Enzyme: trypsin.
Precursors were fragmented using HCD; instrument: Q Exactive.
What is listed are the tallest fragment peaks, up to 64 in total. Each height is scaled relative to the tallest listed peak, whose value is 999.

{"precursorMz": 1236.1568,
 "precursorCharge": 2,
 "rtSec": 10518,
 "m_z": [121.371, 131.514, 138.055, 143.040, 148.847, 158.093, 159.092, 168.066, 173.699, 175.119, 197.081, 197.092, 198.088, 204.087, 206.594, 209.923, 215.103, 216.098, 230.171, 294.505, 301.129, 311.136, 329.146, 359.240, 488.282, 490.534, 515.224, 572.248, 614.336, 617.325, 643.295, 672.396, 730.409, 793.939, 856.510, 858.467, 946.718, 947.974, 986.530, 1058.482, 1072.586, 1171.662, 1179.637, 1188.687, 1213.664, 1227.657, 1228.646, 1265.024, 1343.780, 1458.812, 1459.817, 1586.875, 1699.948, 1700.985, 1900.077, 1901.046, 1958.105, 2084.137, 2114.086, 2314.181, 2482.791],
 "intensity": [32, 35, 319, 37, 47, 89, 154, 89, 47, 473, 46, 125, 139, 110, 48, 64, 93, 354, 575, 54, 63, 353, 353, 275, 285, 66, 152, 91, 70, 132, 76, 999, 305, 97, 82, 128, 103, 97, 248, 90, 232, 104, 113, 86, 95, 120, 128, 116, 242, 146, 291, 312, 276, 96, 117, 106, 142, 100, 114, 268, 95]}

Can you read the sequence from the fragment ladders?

The precursor at m/z 1236.1568, charge 2+, has a neutral mass of 2470.299 Da.

Take water plus a proton (19.018) as the start and read the y series from the C-terminus:
y1 175.119: +156.101 = R
y3 359.240: +184.121 = a mass that would fit A + L/I
y4 488.282: +129.042 = E
y5 617.325: +129.043 = E
y6 730.409: +113.084 = L/I
y7 858.467: +128.058 = Q
y8 986.530: +128.063 = Q
y9 1343.780: +357.250 = K(+229.16)
y10 1458.812: +115.032 = D
y11 1586.875: +128.063 = Q
y12 1699.948: +113.073 = L/I
y14 1900.077: +200.129 = a mass that would fit L/I + S, or T + V
From the last y ion up to MH+: 571.23 = an unassigned stretch

From the N-terminus, the b series, with one proton (1.007) as its origin:
b2 215.103: +214.096 = a mass that would fit D + V
b3 329.146: +114.043 = N
b4 515.224: +186.078 = W
b5 572.248: +57.024 = G

From these steps alone: [214.096 Da]NWG[200.129 Da]LQDK(tmt)QQLEE[184.121 Da]R. Any L could be I.

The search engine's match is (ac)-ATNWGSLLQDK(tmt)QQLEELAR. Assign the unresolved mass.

- (ac)-AT: calculated 214.095, observed 214.096
- SL: calculated 200.116, observed 200.129
- LA: calculated 184.121, observed 184.121
Peptide mass: 2470.302 Da (calculated).

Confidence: 99%
Matched peaks: 175.12 y1, 359.24 y3, 488.28 y4, 617.33 y5, 730.41 y6, 858.47 y7, 986.53 y8, 1343.78 y9, 672.40 y9^2, 1458.81 y10, 1586.88 y11, 793.94 y11^2, 1699.95 y12, 1900.08 y14, 1179.64 y18^2, 215.10 b2, 329.15 b3, 515.22 b4, 572.25 b5, 158.09 y1-NH3, 197.09 b2-H2O, 311.14 b3-H2O, 198.09 internal TN-H2O, 216.10 internal TN, 301.13 internal NW, 159.09 immonium W, 230.17 whole tag